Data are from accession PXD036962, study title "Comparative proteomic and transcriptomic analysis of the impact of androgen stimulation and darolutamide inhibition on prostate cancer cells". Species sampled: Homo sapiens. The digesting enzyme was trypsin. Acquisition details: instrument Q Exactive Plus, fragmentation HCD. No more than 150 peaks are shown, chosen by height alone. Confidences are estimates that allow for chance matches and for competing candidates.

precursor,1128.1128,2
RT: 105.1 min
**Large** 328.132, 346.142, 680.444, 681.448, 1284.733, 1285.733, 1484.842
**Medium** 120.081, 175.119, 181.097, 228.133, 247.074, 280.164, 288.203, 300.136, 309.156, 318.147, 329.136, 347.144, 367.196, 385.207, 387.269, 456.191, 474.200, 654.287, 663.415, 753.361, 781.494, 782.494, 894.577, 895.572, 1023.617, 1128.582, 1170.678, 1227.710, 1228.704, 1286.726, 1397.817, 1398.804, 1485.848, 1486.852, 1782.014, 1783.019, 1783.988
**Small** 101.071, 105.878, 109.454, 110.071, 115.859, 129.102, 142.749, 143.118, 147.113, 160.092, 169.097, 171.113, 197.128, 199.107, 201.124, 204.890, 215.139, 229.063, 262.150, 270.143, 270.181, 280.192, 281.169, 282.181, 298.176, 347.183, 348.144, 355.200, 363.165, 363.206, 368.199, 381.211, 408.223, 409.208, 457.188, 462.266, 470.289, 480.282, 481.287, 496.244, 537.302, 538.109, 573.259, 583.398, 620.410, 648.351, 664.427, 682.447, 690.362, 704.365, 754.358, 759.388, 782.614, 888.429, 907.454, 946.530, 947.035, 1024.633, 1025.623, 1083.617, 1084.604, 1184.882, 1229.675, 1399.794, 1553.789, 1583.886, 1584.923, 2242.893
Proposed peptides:
1. [Formyl]-MSVQPTVSLGGFEITPPVVLR 85%
Monoisotopic mass: 2254.2031 Da
Mass error: +3.5 ppm
Explained intensity: 78%
Cleavages seen: 16 of 20
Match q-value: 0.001
Taxon: Homo sapiens
Precursor neutral mass: 2254.211 Da
Order not shown by the fragments: M1-S2, P5-V7, P17-V18
Interpreted peaks: 101.071: Imm-Q, 120.081: Imm-F, 143.118: LG-CO internal, 171.113: LG internal, 175.119: y1, 181.097: PT-H2O internal, 197.128: PV internal, 199.107: PT internal, 201.124: TV internal, 215.139: IT internal, 228.133: VQ internal, 229.063: b2-H2O, 247.074: b2, 280.164: PTV-H2O internal, 281.169: PTV-H2O internal isotope, 288.203: y2, 298.176: PTV internal, 318.147: a3, 328.132: b3-H2O, 329.136: b3-H2O isotope, 346.142: b3, 347.144: b3 isotope, 348.144: b3 2nd isotope, 385.207: PTVS internal, 387.269: y3, 456.191: b4-H2O, 474.200: b4, 583.398: y5, 654.287: b6-H2O, 663.415: y6-NH3, 680.444: y6, 681.448: y6 isotope, 682.447: y6 2nd isotope, 753.361: b7-H2O, 754.358: b7-H2O isotope, 781.494: y7, 782.494: y7 isotope, 894.577: y8, 946.530: y18-H2O(2+), 947.035: y18-H2O(2+) isotope, 1023.617: y9, 1170.678: y10, 1227.710: y11, 1228.704: y11 isotope, 1284.733: y12, 1285.733: y12 isotope, 1286.726: y12 2nd isotope, 1397.817: y13, 1484.842: y14, 1485.848: y14 isotope, 1486.852: y14 2nd isotope, 1782.014: y17, 1783.019: y17 isotope